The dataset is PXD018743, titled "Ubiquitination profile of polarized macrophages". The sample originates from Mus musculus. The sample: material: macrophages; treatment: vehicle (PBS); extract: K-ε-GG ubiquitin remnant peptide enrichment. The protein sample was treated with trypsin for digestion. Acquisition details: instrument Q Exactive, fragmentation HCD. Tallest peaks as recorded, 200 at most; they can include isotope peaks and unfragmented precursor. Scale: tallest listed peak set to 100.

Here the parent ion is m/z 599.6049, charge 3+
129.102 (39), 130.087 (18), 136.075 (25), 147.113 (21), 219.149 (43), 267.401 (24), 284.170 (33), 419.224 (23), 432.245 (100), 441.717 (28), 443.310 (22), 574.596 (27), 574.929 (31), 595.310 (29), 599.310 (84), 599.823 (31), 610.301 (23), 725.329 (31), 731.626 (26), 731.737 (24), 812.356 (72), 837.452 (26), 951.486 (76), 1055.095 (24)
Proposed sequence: ESGK(gg)HQGFSDYYHK (0.90)
Modified residues: a diglycine remnant of ubiquitin on K4
Elemental formula: C79H109N23O26
Monoisotopic mass: 1795.7914 Da
Explained intensity: 30%
Bond coverage: 5 of 13
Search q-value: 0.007
Source protein: Store-operated calcium entry-associated regulatory factor (Saraf, Q8R3Q0)
Residues: 149-162
Species: Mus musculus
Observed mass: 1795.793 Da
Order not fixed by the main ion series: E1-F8
What each peak is: 147.113 -> y1+, 284.170 -> y2+, 610.301 -> y4+, 725.329 -> y5+, 812.356 -> y6+, 129.102 -> y1-H2O+, 130.087 -> y1-NH3+, 136.075 -> immonium Y